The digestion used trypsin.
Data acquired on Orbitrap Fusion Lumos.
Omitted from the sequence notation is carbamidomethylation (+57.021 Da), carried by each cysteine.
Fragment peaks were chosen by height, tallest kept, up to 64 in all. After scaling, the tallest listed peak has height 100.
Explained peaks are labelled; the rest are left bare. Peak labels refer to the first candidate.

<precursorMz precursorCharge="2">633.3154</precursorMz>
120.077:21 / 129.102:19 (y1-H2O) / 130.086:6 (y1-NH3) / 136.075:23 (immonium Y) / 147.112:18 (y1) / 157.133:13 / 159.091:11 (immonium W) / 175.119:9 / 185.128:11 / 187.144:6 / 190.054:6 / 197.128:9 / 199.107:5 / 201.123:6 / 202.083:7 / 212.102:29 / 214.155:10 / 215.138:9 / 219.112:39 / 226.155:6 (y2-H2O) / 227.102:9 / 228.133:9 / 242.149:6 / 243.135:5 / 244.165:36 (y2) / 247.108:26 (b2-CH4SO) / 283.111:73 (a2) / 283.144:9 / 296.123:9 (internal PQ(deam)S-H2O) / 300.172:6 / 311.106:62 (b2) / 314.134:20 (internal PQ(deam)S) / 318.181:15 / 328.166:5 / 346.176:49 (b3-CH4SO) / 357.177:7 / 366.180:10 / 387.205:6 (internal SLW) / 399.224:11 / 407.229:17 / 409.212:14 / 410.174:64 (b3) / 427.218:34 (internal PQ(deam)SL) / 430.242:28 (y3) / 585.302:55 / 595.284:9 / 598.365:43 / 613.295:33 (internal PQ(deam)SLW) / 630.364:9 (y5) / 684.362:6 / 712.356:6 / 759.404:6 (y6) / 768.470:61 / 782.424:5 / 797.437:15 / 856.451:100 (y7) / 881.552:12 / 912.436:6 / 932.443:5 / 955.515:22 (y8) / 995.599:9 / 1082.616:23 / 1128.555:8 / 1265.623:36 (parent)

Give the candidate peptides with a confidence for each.
M(ox)YVPQ(deam)SLWPK
Probability: 98%
Other possibilities: none